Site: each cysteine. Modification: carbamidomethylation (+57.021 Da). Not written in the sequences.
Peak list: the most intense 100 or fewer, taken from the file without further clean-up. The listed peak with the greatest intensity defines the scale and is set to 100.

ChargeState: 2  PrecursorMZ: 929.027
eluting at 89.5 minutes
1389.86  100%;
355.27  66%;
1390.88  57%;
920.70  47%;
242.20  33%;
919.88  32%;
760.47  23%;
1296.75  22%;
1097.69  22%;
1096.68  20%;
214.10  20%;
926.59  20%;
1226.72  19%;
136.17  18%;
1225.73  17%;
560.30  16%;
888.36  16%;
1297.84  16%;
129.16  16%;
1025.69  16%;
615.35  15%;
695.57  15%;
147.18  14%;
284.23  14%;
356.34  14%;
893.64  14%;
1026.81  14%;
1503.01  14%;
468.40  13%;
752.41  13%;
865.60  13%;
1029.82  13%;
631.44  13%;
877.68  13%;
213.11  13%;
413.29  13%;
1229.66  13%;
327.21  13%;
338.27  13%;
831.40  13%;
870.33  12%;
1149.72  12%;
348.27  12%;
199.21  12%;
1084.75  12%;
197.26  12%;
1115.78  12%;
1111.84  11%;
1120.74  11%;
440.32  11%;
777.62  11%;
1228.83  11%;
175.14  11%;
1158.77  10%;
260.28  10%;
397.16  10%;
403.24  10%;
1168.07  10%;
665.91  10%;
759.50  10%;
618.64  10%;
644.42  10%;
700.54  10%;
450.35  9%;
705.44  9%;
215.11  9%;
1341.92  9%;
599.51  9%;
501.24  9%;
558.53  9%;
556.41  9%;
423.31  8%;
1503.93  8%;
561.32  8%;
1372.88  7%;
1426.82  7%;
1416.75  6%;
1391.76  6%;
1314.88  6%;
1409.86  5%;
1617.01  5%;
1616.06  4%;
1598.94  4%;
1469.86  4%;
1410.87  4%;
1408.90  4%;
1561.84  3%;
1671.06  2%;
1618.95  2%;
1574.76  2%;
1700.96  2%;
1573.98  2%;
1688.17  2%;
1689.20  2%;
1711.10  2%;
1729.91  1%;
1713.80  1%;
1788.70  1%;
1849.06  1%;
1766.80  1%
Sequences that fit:
1. QLLLPSFAVEGQSNLLK (95%)
Chemical formula: C85H141N21O25
Theoretical neutral mass: 1856.0407 Da
Matched intensity: 37%
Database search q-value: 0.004
Species: Arabidopsis thaliana
Matched peaks:
1389.86	y13
355.27	b3
1390.88	y13 M+1
242.20	b2
919.88	p-H2O++
214.10	a2
129.16	y1-H2O
695.57	y13++
147.18	y1
1503.01	y14
468.40	b4
327.21	a3
338.27	b3-NH3
440.32	a4
260.28	y2
759.50	y7
450.35	b4-H2O
556.41	y5-H2O
1503.93	y14 M+1
1372.88	y13-NH3
1617.01	y15 M+1
1616.06	y15
1598.94	y15-NH3

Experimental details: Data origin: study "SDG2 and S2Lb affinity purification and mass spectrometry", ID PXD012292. Sample organism: Arabidopsis thaliana. The sample: material: seedlings; time: 10 days old. The enzyme used for digestion was trypsin. These spectra were measured on Orbitrap Fusion. Fragments were measured at unit resolution, so match them within 0.5 m/z.